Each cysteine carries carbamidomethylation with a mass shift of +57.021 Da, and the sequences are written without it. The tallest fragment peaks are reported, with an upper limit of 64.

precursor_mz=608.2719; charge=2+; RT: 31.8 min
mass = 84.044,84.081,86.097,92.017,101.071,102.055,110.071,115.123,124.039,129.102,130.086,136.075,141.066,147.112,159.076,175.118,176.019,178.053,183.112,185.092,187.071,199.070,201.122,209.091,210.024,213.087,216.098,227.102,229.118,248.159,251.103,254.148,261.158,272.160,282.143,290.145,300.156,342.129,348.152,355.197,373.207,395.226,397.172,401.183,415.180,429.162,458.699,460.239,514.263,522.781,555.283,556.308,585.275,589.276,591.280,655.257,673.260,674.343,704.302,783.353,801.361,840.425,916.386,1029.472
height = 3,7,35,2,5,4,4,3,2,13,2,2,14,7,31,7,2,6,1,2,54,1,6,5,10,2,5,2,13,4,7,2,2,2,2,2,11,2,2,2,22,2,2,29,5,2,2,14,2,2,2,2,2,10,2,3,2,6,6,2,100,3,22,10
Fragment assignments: 147.112 (y1), 373.207 (y3), 460.239 (y4), 589.276 (y5), 704.302 (y6), 801.361 (y7), 401.183 (y7(2+)), 916.386 (y8), 458.699 (y8(2+)), 1029.472 (y9), 187.071 (b2), 300.156 (b3), 415.180 (b4), 129.102 (y1-H2O), 130.086 (y1-NH3), 355.197 (y3-H2O), 783.353 (y7-H2O), 282.143 (b3-H2O), 397.172 (b4-H2O), 159.076 (a2), 272.160 (a3), 185.092 (int SP), 201.122 (int LD-CO), 209.091 (int PE-H2O), 213.087 (int DP), 227.102 (int PE), 229.118 (int LD), 342.129 (int PDE), 429.162 (int PDES), 655.257 (int PDESPE), 84.044 (imm. E-H2O), 84.081 (imm. K-NH3), 86.097 (imm. L/I), 102.055 (imm. E)
Proposed peptide: GELDPDESPEK
Match confidence: almost certain, 99%
Next best: -
Mass error: -0.8 ppm | Source protein: MutT-like protein (RAM_39435, A0A9R0P507) | Species: Amycolatopsis mediterranei

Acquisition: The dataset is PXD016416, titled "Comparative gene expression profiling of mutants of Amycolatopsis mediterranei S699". Taxonomy: Amycolatopsis mediterranei S699. Conditions of this sample: material: cells. Protein cleavage by trypsin. Spectra from Q Exactive.